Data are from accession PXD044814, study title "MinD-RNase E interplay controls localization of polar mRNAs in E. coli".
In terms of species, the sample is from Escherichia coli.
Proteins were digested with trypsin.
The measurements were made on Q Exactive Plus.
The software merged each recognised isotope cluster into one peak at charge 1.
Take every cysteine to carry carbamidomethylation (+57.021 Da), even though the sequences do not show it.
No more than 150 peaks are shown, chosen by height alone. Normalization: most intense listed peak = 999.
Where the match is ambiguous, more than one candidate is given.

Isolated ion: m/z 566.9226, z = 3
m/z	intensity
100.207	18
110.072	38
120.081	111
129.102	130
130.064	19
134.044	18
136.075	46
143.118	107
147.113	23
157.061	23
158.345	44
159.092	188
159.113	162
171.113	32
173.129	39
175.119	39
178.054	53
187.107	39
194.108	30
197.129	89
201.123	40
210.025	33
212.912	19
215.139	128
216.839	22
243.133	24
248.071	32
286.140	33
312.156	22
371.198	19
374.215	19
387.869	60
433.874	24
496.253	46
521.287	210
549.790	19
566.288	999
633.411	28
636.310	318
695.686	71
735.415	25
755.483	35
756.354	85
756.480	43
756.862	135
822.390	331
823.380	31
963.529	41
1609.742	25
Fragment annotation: 175.119 [y(1) +R], 374.215 [y(3) +QA], 521.287 [y(4) +F], 636.310 [y(5) +D], 822.390 [y(6) +W], 243.133 [b(2) +EI], 312.156 [b(3)-H2O], 215.139 [a(2)], 173.129 [internal IS-CO], 201.123 [internal IS], 248.071 [internal SC], 120.081 [immonium F], 159.092 [immonium W]
Sequence: EISSCSNVWDFQAR (90%)
Formula: C72H107N21O25S | Monoisotopic mass: 1697.7468 Da | Precursor error: -0.5 ppm | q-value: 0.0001 | From protein: Serine--tRNA ligase (serS, P0A8L3) | Residues: 355-368 | Protein's organism: Escherichia coli | Precursor neutral mass: 1697.746 Da | Residues the ladder does not order: E1-I2, S3-V8, Q12-A13